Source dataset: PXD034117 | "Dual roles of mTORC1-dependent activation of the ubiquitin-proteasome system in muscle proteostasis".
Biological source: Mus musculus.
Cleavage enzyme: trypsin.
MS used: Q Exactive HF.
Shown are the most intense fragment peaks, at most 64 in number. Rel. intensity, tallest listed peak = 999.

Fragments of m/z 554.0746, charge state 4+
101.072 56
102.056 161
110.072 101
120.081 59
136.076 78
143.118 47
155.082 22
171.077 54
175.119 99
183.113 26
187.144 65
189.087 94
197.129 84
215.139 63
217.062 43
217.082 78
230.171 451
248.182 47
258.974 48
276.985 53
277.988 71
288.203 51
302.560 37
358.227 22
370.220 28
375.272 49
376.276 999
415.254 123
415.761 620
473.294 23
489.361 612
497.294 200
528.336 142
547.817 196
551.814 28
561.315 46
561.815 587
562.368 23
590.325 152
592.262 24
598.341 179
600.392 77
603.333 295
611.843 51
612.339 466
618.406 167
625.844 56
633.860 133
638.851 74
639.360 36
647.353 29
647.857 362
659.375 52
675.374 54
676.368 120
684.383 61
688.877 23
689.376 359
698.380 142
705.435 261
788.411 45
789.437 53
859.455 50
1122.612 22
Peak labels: 376.276 y1, 489.361 y2, 618.406 y3, 705.435 y4, 358.227 b1, 415.761 b3^2, 497.294 b4^2, 1122.612 b5, 561.815 b5^2, 612.339 b6^2, 647.857 b7^2, 698.380 b8^2, 600.392 y3-H2O, 603.333 b6-H2O^2, 638.851 b7-H2O^2, 689.376 b8-H2O^2, 789.437 b10-H2O^2, 187.144 int. TL-CO, 189.087 int. SE-CO, 197.129 int. TL-H2O, 215.139 int. TL, 217.082 int. SE, 473.294 int. K(tmt)D, 101.072 Imm-Q, 102.056 Imm-E, 136.076 Imm-Y, 230.171 intact tag
Suggested sequence: (tmt)-QK(tmt)DYETATLSEIK(tmt)
Confidence: 99%
Mods: a TMT 6/10/11-plex tag on the N-terminus, a TMT 6/10/11-plex tag on K2 and a TMT 6/10/11-plex tag on K13
Precursor mass error: +6.0 ppm
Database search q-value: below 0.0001
From protein: Alpha-actinin-1 (Actn1, Q7TPR4)
Apparently also in the isolation window: (tmt)-ANLM(ox)QAEIEELR, charge 3, m/z 554.63; its peaks: 175.119 y1, 288.203 y2, 415.254 b2, 528.336 b3, 659.375 y5, 675.374 b4, 788.411 y6, 859.455 y7